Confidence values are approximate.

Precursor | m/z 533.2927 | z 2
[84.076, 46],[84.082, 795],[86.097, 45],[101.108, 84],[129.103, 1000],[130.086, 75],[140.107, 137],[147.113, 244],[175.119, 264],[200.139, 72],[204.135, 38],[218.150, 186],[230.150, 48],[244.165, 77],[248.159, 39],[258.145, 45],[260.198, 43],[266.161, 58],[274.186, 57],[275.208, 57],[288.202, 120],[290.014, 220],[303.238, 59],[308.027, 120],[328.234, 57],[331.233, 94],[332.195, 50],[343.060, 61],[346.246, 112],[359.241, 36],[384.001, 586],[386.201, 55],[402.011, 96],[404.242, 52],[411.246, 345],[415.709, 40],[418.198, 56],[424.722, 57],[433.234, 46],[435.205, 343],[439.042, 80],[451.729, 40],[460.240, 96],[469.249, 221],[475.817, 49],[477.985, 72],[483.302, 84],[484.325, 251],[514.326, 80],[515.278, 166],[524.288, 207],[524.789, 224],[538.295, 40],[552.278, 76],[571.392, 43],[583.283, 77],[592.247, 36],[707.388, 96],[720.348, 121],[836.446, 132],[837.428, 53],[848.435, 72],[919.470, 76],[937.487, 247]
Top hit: KTESHHKAK [0.99]
Mods: none | Precursor mass error: -1.7 ppm | Explained intensity: 52% | Bond coverage: 7 of 8 | Neutral mass: 1064.571 Da | Order not fixed by the main ion series: S4-H5
Assignments:
147.113 y1
218.150 y2
346.246 y3
483.302 y4
707.388 y6
836.446 y7
937.487 y8
469.249 y8²⁺
230.150 b2
583.283 b5
720.348 b6
848.435 b7
424.722 b7²⁺
919.470 b8
460.240 b8²⁺
129.103 y1-H2O
130.086 y1-NH3
200.139 y2-H2O
328.234 y3-H2O
415.709 b7-H2O²⁺
451.729 b8-NH3²⁺
101.108 a1
524.288 precursor-H2O²⁺
524.789 precursor-NH3²⁺
84.082 immonium K-NH3

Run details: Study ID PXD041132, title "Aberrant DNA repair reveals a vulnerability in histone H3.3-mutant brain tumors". Organism(s): Homo sapiens. Sample details: strain: U2OS; material: cells (histone gel bands from total extract). The digesting enzyme was trypsin. Peptides were fragmented with HCD and the spectra were recorded on Q Exactive HF.